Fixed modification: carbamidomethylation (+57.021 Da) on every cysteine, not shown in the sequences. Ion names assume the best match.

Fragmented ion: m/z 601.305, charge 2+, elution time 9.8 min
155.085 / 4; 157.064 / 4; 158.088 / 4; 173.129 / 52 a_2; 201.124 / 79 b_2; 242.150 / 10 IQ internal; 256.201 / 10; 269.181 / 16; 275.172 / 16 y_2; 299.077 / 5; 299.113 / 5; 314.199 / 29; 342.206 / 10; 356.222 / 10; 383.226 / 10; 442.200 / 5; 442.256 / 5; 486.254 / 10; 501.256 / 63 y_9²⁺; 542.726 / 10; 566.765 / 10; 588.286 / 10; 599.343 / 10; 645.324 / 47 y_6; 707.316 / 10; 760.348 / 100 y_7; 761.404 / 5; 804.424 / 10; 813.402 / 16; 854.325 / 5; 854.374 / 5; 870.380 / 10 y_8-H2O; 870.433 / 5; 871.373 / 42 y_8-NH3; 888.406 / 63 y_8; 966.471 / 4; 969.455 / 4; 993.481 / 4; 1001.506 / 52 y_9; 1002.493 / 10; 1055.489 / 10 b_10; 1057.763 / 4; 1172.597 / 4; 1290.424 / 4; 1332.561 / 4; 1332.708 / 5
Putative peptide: SLIQDGSPEQK (firm, 99%)
Elemental formula: C50H84N14O20
Bond coverage: 6 of 10
Precursor neutral mass: 1200.595 Da

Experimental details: Experimental condition: organism: Schwanniomyces etchellsii; strain: CECT 11406; material: yeast cells. The peptides result from digestion with trypsin. The instrument in this experiment was TripleTOF 6600+.